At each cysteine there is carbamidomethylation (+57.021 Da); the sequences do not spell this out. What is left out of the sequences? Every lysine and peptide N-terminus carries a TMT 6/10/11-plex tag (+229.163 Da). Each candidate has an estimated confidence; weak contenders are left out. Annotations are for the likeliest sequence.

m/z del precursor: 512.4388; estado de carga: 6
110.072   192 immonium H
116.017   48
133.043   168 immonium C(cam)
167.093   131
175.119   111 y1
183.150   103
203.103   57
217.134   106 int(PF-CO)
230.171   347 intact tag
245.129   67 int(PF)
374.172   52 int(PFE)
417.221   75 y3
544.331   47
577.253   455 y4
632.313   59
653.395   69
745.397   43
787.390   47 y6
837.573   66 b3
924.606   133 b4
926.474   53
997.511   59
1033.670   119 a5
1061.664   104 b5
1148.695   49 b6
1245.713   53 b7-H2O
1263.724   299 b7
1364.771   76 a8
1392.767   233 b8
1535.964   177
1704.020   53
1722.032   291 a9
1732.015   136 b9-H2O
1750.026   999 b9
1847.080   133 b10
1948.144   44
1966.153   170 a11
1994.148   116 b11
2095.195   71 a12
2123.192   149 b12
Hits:
1) HKLSHSDEKPFECPICNQR	0.99
Mods: only the fixed ones
Molecular formula: C124[13C]12H216N35[15N]3O38S2
Backbone bonds with an ion: 14 of 18
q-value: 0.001
Source protein: Vascular endothelial zinc finger 1 (VEZF1, Q14119)
Protein positions: 192-210
Organism: Homo sapiens
Order taken from the database: H1-L3, P14-I15, N17-Q18

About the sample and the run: Organism: Homo sapiens. Sample conditions: strain: iPSC line with NKX2-1 GFP and SFTPC tdTomato reporters; material: iPSC-derived alveolar epithelial type 2 cells; genotype: doxycycline-inducible KRAS G12D in AAVS1; extract: whole proteome; tmt mix: doxycycline vs vehicle. The peptides come from proteins digested with trypsin. For these measurements the instrument was Q Exactive HF-X. Where isotope peaks gave a fragment's charge, it was converted to its singly charged m/z.